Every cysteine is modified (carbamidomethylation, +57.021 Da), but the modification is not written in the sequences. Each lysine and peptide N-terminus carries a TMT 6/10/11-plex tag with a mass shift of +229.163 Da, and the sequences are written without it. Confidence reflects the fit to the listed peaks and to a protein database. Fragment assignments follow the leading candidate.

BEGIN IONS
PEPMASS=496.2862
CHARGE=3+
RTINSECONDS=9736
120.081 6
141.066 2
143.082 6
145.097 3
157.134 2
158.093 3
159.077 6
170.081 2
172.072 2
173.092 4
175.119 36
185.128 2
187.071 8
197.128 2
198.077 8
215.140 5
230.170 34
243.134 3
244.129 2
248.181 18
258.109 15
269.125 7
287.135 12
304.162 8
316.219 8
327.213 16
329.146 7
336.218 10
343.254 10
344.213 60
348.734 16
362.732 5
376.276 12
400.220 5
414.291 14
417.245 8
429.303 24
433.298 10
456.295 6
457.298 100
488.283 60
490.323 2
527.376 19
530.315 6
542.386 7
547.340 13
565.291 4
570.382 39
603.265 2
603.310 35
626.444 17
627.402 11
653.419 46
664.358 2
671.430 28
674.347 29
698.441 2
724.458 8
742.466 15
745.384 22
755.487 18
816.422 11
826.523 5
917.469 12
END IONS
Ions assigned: 175.119 [y1 +R], 304.162 [y2 +E], 417.245 [y3 +I], 488.283 [y4 +A], 603.310 [y5 +D], 674.347 [y6 +A], 745.384 [y7 +A], 816.422 [y8 +A], 917.469 [y9 +T], 344.213 [b1 +N], 457.298 [b2 +L], 570.382 [b3 +L], 671.430 [b4 +T], 742.466 [b5 +A], 158.093 [y1-NH3], 287.135 [y2-NH3], 400.220 [y3-NH3], 653.419 [b4-H2O], 724.458 [b5-H2O], 316.219 [a1], 429.303 [a2], 542.386 [a3], 143.082 [internal AA], 145.097 [internal TA-CO], 157.134 [internal AI-CO], 159.077 [internal AD-CO], 173.092 [internal TA], 185.128 [internal AI], 187.071 [internal AD], 197.128 [internal LT-H2O], 215.140 [internal LT], 243.134 [internal IE], 244.129 [internal TAA], 258.109 [internal AAD], 329.146 [internal AAAD], 230.170 [intact tag]
Best hit: NLLTAAADAIER
Certainty: 99%
Not ruled out: none
PTMs: only the fixed ones; Monoisotopic mass: 1485.8354 Da; Mass error: +0.9 ppm; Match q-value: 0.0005; Neutral mass: 1485.837 Da; Residues the ladder does not order: none

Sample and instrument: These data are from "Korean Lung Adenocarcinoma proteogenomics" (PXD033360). The analysed material came from Homo sapiens. Sample conditions: material: lung tissue; clinical group: never-smoker lung adenocarcinoma without EGFR or ALK alteration; extract: tryptic peptides, high-pH reversed-phase fraction, global proteome; fraction: 2. Digestion was done with trypsin. Peptides were fragmented with HCD and the spectra were recorded on Q Exactive.